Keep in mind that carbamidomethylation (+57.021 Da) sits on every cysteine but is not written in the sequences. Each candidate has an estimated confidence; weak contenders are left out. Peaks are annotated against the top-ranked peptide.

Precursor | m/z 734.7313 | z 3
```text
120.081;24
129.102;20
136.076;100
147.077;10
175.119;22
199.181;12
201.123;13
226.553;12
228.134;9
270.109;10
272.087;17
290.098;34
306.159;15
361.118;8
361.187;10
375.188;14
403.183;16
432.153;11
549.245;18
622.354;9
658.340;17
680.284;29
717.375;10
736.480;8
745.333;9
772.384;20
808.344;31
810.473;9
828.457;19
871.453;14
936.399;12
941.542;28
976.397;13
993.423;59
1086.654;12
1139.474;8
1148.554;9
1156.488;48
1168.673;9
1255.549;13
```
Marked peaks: 129.10 -> y(1)-H2O+ | 136.08 -> imm. Y | 201.12 -> y(2)-NH3+ | 228.13 -> b(2)+ | 658.34 -> y(6)+ | 772.38 -> y(7)+ | 828.46 -> b(7)+ | 871.45 -> y(8)+ | 941.54 -> b(8)+ | 1148.55 -> y(10)+ | 1168.67 -> b(10)+
Likeliest peptide: NIREITTIINYVNPDDLAK
Probability correct: 90%
Mods: none
Bond coverage: 8 of 18
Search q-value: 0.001
Observed mass: 2201.172 Da
Order taken from the database: N1-I2, R3-T7, P14-K19

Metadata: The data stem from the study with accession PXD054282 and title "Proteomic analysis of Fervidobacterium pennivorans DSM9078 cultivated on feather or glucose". Sample source (organism): Fervidobacterium pennivorans DSM 9078. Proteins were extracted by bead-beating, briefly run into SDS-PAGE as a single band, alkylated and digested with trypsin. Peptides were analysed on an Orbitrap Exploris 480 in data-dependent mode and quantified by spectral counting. Recorded for this sample: strain: DSM 9078; genome: CP003260. The protease used was trypsin. For these measurements the instrument was Orbitrap Exploris 480.